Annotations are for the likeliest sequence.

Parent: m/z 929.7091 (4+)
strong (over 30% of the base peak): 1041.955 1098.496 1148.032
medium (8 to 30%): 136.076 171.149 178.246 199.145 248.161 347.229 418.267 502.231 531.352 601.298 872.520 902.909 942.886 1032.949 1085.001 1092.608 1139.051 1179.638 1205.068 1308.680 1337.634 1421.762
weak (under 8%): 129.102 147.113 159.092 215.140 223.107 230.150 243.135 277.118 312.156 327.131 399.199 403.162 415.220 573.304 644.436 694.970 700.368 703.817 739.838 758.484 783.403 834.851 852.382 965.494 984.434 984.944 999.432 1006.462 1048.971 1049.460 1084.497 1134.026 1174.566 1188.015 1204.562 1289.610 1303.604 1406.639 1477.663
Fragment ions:
147.11,y1
248.16,y2
347.23,y3
418.27,y4
531.35,y5
644.44,y6
758.48,y7
872.52,y8
1092.61,y10
1179.64,y11
1308.68,y12
1421.76,y13
1337.63,y24++
199.15,b2
415.22,b4
601.30,b5
700.37,b6
1406.64,b12
1477.66,b13
129.10,y1-H2O
230.15,y2-H2O
783.40,b7-H2O
171.15,a2
573.30,a5
215.14,internal-TI
243.14,internal-LE
399.20,internal-GNNL
403.16,internal-TDW
502.23,internal-VTDW
136.08,imm(Y)
159.09,imm(W)
Candidate sequences:
1. VVTDWVTIQPNDAPETYDLVLESYGNNLIAVTK plus a potassium ion in place of a proton (+37.956 Da), site not determined | 90%
Measured neutral mass: 3714.807 Da

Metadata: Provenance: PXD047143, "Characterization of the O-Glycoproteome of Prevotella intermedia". The sample is from Prevotella intermedia ATCC 25611 = DSM 20706. Conditions of this sample: strain: ATCC 25611. Proteolytic enzyme: trypsin. Spectra were acquired on Orbitrap Fusion Lumos.